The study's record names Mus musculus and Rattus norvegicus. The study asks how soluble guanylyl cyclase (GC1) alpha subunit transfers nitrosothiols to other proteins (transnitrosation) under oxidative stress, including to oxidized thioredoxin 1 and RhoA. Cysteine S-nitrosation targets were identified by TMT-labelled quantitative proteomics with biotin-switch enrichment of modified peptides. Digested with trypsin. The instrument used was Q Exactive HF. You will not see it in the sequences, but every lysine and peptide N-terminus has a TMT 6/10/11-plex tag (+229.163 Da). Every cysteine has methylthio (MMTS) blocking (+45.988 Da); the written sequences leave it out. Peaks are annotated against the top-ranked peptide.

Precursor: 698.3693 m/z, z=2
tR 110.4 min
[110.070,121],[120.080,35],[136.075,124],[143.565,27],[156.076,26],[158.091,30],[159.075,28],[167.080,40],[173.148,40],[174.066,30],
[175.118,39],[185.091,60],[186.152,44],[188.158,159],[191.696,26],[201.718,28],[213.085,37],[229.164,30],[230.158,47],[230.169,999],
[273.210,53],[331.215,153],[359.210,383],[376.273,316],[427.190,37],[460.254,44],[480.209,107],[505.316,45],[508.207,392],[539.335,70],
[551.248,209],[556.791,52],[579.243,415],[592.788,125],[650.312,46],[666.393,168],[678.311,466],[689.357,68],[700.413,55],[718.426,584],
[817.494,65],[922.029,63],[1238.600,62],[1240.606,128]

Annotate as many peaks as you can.
159.08 -> int. SA, 167.08 -> int. PS-H2O, 185.09 -> int. PS, 230.17 -> intact tag, 331.22 -> a1, 359.21 -> b1, 376.27 -> y1, 480.21 -> a2, 508.21 -> b2, 551.25 -> a3, 579.24 -> b3, 650.31 -> a4, 678.31 -> b4, 689.36 -> p-H2O++, 700.41 -> y5-H2O, 718.43 -> y5, 817.49 -> y6

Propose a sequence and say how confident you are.
ECAVPSSAK (confident)

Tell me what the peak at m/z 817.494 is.
That's y6 at m/z 817.494, in other words the last 6 residues (VPSSAK), charge 1+.

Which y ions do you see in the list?
y1, y5 and y6.

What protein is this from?
Serum response factor-binding protein 1 (Srfbp1, Q66H19, Rattus norvegicus), residues 310 to 318.

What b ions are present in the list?
b1, b2, b3 and b4.